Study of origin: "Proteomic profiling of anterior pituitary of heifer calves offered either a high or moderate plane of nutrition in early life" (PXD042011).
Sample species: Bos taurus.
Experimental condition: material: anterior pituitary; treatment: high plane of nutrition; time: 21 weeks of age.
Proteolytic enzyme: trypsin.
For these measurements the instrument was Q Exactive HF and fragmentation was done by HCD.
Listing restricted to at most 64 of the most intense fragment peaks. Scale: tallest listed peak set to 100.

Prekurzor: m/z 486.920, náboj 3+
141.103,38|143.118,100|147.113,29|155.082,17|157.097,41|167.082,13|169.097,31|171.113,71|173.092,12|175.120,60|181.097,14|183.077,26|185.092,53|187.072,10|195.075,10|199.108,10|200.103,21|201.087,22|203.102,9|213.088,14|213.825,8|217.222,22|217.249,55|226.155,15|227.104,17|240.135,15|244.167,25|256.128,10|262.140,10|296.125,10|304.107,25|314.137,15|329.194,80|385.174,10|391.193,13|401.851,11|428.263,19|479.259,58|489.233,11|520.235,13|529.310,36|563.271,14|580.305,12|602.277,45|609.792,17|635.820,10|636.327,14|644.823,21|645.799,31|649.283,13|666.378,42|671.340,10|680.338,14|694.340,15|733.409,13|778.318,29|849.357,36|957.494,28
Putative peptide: VAETTPGHHTVPGR, probability 99%
Bond coverage: 9 of 13
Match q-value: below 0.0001
Order taken from the database: P6-H8, P12-G13
Interpreted peaks: y1+ (175.12), y3+ (329.19), y4+ (428.26), y5+ (529.31), y6+ (666.38), y9+ (957.49), y9++ (479.26), y11++ (580.31), y12++ (644.82), y13++ (680.34), b2+ (171.11), y12-H2O++ (635.82), y13-H2O++ (671.34), a2+ (143.12), y12-H2O++ iso1 (636.33)
Likely co-fragmented peptide: APSPEKAEEESER [z=3] - b2+ (169.10), b3+ (256.13), y3+ (391.19), y4+ (520.24), y5+ (649.28), y6+ (778.32), y7+ (849.36)